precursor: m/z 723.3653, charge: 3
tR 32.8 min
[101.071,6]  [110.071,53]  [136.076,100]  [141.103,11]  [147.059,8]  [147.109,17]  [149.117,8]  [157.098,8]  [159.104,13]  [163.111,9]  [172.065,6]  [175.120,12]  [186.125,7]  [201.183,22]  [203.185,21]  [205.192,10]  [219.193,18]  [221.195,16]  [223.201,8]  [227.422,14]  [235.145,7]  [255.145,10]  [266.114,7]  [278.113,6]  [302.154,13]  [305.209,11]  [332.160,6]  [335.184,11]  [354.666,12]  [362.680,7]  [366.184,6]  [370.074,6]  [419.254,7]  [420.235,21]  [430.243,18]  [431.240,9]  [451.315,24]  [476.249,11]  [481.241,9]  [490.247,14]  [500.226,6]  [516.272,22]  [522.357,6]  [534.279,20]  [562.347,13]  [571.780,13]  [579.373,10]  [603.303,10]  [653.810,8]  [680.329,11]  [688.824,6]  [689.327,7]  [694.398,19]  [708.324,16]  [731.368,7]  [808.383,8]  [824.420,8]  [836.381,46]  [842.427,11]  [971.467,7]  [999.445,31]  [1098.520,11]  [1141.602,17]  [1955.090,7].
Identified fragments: 451.315 y1 +K[iTRAQ8plex], 579.373 y2 +Q, 694.398 y3 +D, 420.235 b1 +[iTRAQ8plex]-D, 534.279 b2 +N, 708.324 b3 +C[Propionamide], 836.381 b4 +Q, 999.445 b5 +Y, 1098.520 b6 +V, 562.347 y2-NH3, 516.272 b2-H2O, 680.329 a3, 808.383 a4, 476.249 int. VYNV, 101.071 Imm-Q, 136.076 Imm-Y, 305.209 tag ion
Call: [iTRAQ8plex]-DNC[Propionamide]QYVYNVDQK[iTRAQ8plex]
Assignment confidence: 90%
Bonds covered: 9 of 11
From protein: Thrombospondin-1 (THBS1, A0A452F1G2)
Protein's organism: Capra hircus
Precursor neutral mass: 2167.074 Da

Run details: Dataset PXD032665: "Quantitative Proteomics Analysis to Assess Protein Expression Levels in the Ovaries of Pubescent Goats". Source species: Capra hircus. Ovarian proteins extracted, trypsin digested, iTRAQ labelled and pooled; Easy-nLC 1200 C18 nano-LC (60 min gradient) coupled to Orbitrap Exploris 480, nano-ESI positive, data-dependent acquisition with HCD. Recorded for this sample: strain: Anhui white goat; material: ovary; itraq mix: prepubertal and pubertal ovaries. Cleaved with trypsin.